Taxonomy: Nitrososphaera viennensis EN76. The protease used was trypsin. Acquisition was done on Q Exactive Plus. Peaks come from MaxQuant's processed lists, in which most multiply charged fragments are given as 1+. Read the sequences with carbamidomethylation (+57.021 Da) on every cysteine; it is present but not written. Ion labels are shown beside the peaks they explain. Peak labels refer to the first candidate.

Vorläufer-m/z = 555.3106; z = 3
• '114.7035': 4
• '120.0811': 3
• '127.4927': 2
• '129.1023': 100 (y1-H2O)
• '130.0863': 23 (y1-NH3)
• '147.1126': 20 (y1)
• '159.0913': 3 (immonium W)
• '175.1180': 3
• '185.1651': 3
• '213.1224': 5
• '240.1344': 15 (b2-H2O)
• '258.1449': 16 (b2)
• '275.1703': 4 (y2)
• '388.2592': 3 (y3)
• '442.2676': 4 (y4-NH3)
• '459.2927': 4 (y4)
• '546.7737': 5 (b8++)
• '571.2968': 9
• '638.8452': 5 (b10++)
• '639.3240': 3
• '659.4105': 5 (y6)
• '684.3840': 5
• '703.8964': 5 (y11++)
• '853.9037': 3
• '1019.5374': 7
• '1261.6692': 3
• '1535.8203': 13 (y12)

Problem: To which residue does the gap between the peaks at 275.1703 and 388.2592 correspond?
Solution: The distance between the peaks is 113.0889, which fits the residue mass of leucine or isoleucine (L/I), 113.0841.

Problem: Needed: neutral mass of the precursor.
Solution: Taking the proton mass 1.00728 off the m/z and then multiplying by 3 gives 1662.910 Da.

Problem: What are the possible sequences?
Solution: KELERYWSLALQK (prob. 0.99)